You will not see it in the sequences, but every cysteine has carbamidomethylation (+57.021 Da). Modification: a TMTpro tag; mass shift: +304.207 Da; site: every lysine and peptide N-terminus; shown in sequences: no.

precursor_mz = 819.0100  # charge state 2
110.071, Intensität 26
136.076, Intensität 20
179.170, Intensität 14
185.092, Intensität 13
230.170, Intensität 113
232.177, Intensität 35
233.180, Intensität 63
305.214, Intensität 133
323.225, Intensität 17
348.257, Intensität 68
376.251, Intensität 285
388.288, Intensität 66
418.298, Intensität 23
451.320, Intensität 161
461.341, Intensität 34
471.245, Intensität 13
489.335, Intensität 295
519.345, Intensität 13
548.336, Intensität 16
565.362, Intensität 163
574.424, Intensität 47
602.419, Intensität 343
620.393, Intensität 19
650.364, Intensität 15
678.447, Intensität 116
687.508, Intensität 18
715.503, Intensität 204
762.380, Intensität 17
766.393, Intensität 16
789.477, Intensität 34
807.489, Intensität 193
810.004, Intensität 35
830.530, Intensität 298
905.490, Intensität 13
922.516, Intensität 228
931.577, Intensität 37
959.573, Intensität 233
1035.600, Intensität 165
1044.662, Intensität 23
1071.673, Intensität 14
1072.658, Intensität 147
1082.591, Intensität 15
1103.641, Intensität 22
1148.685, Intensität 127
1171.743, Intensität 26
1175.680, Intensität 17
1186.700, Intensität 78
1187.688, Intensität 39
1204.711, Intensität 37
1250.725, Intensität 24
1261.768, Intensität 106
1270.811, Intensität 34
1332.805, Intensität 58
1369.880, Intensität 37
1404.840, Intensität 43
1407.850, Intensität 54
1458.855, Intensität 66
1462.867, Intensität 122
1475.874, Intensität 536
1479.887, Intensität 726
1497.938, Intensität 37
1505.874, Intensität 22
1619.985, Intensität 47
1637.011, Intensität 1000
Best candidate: ALLIDELNK (99%)
Theoretical neutral mass: 1636.0057 Da
Share of listed intensity explained: 65%
Cleavages seen: 8 of 8
Observed mass: 1636.005 Da
Stretches of unproven order: none
What each peak is: 451.320 -> y1, 565.362 -> y2, 678.447 -> y3, 807.489 -> y4, 922.516 -> y5, 1035.600 -> y6, 1148.685 -> y7, 1261.768 -> y8, 376.251 -> b1, 489.335 -> b2, 602.419 -> b3, 715.503 -> b4, 830.530 -> b5, 959.573 -> b6, 1072.658 -> b7, 1186.700 -> b8, 548.336 -> y2-NH3, 789.477 -> y4-H2O, 905.490 -> y5-NH3, 348.257 -> a1, 461.341 -> a2, 574.424 -> a3, 687.508 -> a4, 931.577 -> a6, 1044.662 -> a7, 810.004 -> parent-H2O^2, 1637.011 -> parent, 471.245 -> int(LIDE), 305.214 -> whole tag

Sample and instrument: The specimen is from Rattus norvegicus. Conditions of this sample: material: hippocampus; time: aged (70 weeks old at start); tmt mix: ethanol gavage and water gavage rats; fraction: 7. Digested with trypsin. Acquisition was done on Q Exactive HF.